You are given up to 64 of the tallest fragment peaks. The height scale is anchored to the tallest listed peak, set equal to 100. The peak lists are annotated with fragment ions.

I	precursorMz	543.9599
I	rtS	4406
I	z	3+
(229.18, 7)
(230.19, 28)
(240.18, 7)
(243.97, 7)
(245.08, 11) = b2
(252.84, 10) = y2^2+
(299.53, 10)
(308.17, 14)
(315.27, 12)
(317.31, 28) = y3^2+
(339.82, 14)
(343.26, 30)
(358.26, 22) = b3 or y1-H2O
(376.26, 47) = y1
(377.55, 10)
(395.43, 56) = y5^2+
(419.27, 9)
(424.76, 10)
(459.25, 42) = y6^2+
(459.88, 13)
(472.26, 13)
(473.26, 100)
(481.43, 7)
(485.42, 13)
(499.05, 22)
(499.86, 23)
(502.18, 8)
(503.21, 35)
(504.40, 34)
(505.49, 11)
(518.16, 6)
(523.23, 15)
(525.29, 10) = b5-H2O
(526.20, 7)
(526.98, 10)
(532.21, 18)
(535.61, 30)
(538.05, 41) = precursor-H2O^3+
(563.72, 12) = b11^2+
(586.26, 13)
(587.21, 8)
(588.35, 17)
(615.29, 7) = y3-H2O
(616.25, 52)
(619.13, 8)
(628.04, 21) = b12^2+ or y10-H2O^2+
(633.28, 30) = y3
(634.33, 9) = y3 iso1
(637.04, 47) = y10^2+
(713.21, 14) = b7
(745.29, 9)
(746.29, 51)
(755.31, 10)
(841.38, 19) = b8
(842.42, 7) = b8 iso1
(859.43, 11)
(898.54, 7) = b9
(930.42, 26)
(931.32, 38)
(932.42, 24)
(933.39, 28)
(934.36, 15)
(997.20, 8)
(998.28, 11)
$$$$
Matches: {"DELGQGLQGVEQK[+229.1629]": "99%"}
Mods: a TMT 6/10/11-plex tag on K13 | Chemical formula: C66[13C]4H117N18[15N]O25 | Precursor mass error: +0.4 ppm | Protein match: Cytoskeleton-associated protein 4 (Ckap4, Q8BMK4) | Protein positions: 128-140 | Taxon: Mus musculus | Order not shown by the fragments: D1-E2, G4-L7

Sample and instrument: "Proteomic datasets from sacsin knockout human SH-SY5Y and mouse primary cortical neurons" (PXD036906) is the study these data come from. Organism: Mus musculus. The digesting enzyme was trypsin. Method used for fragmentation: CID. Fragments were measured at unit resolution, so match them within 0.5 m/z.